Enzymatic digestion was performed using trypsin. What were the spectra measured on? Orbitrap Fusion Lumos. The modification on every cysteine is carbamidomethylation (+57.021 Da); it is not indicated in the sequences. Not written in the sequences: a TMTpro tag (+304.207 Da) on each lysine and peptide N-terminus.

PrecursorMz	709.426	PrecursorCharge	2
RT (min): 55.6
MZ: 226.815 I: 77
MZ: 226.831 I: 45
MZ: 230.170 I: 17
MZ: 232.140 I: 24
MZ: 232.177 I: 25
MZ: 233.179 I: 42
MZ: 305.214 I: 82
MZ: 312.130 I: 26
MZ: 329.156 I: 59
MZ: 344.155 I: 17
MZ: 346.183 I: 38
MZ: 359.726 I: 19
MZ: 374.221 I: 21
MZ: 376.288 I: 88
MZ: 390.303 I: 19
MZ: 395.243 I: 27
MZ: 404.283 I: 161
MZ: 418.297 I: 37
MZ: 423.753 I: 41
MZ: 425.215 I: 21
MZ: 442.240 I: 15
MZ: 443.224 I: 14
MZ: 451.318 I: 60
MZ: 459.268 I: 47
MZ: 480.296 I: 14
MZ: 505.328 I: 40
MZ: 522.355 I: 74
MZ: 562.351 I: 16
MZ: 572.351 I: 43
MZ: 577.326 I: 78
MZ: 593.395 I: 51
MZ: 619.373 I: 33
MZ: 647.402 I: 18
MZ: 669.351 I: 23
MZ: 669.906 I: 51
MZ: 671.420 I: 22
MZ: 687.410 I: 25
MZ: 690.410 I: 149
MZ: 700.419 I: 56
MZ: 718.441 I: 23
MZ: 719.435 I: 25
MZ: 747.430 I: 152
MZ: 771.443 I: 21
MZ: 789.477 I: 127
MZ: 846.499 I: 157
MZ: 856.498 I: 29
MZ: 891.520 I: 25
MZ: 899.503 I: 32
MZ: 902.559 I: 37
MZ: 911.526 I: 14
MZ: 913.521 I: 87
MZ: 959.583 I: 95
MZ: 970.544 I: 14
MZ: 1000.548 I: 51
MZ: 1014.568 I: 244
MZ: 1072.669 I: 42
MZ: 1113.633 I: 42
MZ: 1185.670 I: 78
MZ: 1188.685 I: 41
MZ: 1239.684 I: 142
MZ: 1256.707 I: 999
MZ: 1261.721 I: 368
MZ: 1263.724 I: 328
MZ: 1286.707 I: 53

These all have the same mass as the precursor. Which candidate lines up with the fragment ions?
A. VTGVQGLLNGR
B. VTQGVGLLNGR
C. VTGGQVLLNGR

VTGGQVLLNGR, candidate C. Matched ions (b and y): 14 for A, 13 for B and 16 for C.

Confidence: 99%
Peak labels:
ion	m/z
y2	232.140
tag ion	305.214
y3-NH3	329.156
internal-TGGQ	344.155
y3	346.183
a1	376.288
b1	404.283
y4-NH3	442.240
y4	459.268
b2	505.328
b3	562.351
y5	572.351
b4	619.373
y6	671.420
precursor-H2O++	700.419
a5	719.435
b5	747.430
b6	846.499
y8	856.498
y9	913.521
b7	959.583
y10	1014.568
b8	1072.669